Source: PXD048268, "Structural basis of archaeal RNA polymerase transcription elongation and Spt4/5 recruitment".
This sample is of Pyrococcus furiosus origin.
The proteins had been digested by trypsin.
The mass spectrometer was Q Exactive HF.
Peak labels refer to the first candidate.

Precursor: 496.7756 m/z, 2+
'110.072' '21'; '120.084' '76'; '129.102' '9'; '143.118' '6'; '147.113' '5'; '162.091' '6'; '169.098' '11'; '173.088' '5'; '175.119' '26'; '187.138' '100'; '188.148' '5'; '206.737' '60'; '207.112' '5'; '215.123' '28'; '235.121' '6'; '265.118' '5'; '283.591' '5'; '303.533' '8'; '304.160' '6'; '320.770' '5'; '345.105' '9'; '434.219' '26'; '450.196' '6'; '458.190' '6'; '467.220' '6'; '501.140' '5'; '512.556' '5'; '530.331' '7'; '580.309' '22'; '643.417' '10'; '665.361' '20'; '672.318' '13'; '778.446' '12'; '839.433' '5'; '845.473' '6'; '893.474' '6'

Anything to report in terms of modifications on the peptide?
Negative.

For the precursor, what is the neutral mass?
With 1.00728 as the proton mass, (m/z − 1.00728) × 2 = 991.537 Da.

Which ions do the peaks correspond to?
[(175.119, "y1"), (304.160, "y2"), (530.331, "y4"), (643.417, "y5"), (845.473, "y7"), (207.112, "a2"), (120.084, "F immonium")]

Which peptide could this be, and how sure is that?
1. FSDIIIER | very high, 98%

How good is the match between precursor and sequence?
Against the calculated m/z of 496.7742, the error is +2.8 ppm.

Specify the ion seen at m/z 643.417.
m/z 643.417 represents y5, namely the last 5 residues (IIIER), charge 1+.

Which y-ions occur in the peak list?
y1, y2, y4, y5 and y7.

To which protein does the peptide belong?
Uncharacterized protein (PF0855, Q8U2I0), residues 47 to 54.